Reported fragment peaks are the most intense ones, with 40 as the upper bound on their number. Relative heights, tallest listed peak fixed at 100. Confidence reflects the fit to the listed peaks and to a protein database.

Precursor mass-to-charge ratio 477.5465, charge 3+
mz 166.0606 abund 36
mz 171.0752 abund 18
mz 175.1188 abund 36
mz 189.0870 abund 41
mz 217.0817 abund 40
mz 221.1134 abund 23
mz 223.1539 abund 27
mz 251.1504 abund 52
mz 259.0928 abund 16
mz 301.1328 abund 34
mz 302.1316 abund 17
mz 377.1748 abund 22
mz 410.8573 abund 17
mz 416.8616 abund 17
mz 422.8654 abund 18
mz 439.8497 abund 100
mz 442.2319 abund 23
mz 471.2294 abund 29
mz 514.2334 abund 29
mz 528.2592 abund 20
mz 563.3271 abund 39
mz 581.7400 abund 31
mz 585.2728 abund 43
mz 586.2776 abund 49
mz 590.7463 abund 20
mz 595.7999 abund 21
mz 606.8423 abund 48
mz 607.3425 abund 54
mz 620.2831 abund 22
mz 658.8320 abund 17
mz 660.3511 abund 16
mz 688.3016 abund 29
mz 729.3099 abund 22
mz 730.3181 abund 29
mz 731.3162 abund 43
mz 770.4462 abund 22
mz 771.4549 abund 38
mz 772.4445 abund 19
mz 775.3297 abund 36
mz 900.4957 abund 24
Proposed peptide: LHEEFSSSHSDR (confident, 99%)
Mods: none; Monoisotopic mass: 1429.6222 Da; Precursor error: -3.2 ppm; Explained intensity: 34%; Cleavages seen: 8 of 11; Residues whose order the peaks leave open: E3-F5, S10-D11
Explained peaks:
175.1188 → y1
223.1539 → a2
251.1504 → b2
301.1328 → y5^2
377.1748 → y3
439.8497 → y11^3
514.2334 → y4
581.7400 → y10-H2O^2
590.7463 → y10^2
688.3016 → y6
775.3297 → y7

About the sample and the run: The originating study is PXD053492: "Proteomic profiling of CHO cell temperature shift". The sample material stems from Cricetulus griseus. Sample details: strain: CHO-K1 (monoclonal antibody producing); material: cells; medium: SFM-II; treatment: temperature shift to 31 °C. Enzymatic digestion was performed using trypsin. Measured on Orbitrap Eclipse (HCD).